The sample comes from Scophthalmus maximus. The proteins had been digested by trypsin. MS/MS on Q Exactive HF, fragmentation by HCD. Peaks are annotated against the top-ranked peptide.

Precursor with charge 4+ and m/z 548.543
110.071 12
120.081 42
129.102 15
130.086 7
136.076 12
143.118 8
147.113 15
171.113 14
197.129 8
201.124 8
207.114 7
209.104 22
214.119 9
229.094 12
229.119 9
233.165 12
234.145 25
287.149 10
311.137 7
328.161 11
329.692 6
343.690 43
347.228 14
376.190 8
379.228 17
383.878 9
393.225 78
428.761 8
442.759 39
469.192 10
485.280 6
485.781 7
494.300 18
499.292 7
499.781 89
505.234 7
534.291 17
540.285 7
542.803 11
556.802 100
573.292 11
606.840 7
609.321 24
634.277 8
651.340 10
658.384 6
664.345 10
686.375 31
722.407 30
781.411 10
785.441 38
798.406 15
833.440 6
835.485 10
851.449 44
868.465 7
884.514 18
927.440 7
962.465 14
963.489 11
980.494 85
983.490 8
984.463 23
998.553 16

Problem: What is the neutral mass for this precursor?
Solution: 2190.143 Da [(m/z − 1.00728) × 4].

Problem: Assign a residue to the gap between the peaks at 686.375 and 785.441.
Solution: Gap of 99.066 observed, consistent with residue mass 99.068 for valine (V).

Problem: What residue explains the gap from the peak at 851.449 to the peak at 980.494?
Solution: The gap equals 129.045 and corresponds to glutamate (E), which has a residue mass of 129.043.

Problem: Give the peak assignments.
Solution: y(1) +K = 147.11, y(2) +S = 234.15, y(3) +I = 347.23, y(4) +F = 494.30, y(5) +D = 609.32, y(6) +L = 722.41, y(7) +E = 851.45, y(8) +E = 980.49, y(9)²⁺ +V = 540.29, b(2) +AH = 209.10, b(6) = 573.29, b(6)²⁺ = 287.15, b(7) +L = 686.38, b(7)²⁺ = 343.69, b(8) +V = 785.44, b(8)²⁺ = 393.23, b(9) +V = 884.51, b(9)²⁺ = 442.76, b(10) +N = 998.55, b(10)²⁺ = 499.78, b(11)²⁺ +N = 556.80, y(1)-H2O = 129.10, y(1)-NH3 = 130.09, y(7)-H2O = 833.44, int IS = 201.12, int VN = 214.12, int NN = 229.09, int VE = 229.12, int VNN = 328.16, int LDF = 376.19, Imm-H = 110.07, Imm-F = 120.08

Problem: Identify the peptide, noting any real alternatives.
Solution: AHGGHLLVVNNVEELDFISK
Estimated confidence: 0.99

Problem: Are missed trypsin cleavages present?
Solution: None were missed.

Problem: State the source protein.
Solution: C-type lectin domain-containing protein (F2P81_013740, A0A6A4SRL1), residues 116 to 135; it is shared, with other genes numbering 1.

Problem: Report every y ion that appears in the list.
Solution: y1, y2, y3, y4, y5, y6, y7, y8 and y9.